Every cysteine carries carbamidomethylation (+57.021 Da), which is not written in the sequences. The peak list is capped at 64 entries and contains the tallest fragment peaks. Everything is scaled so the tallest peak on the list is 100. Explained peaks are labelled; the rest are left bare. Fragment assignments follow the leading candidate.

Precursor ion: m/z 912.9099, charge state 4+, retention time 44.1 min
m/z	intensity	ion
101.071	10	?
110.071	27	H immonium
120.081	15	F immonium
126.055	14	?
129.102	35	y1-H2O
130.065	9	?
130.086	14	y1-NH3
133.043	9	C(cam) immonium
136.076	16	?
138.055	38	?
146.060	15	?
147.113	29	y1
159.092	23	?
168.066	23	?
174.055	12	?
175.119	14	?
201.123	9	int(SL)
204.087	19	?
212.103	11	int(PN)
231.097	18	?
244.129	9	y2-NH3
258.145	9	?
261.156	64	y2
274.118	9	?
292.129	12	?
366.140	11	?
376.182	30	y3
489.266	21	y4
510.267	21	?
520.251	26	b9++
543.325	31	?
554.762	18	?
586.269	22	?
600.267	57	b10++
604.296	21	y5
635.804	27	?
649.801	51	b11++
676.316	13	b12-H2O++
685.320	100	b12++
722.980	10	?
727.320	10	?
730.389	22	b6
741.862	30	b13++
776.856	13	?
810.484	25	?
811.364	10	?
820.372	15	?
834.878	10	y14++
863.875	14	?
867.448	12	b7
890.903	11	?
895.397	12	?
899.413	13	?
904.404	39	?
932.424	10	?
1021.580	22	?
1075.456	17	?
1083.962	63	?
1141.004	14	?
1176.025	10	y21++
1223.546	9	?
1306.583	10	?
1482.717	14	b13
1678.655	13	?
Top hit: ERFPSLHGDCVALPNGDDGECRGNLFMDIN[Deamidated]NK
Match confidence: 85%
Next best: something else (prob. 15%)
Elemental formula: C152H234N46O53S3 | Calculated mass: 3647.6192 Da | Precursor error: -2.4 ppm | Explained intensity: 48% | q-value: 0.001 | Protein: Kininogen-1 (Kng1, O08677) | Location: 208-239 | Taxon: Mus musculus | Precursor neutral mass: 3647.610 Da | Order not shown by the fragments: E1-L6, G8-D9, P14-D18, G19-M27

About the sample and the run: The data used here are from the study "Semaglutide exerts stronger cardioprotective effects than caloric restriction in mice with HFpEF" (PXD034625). Taxon: Mus musculus. Sample details: material: blood plasma. Protease for the digest: trypsin. Frag. method: HCD.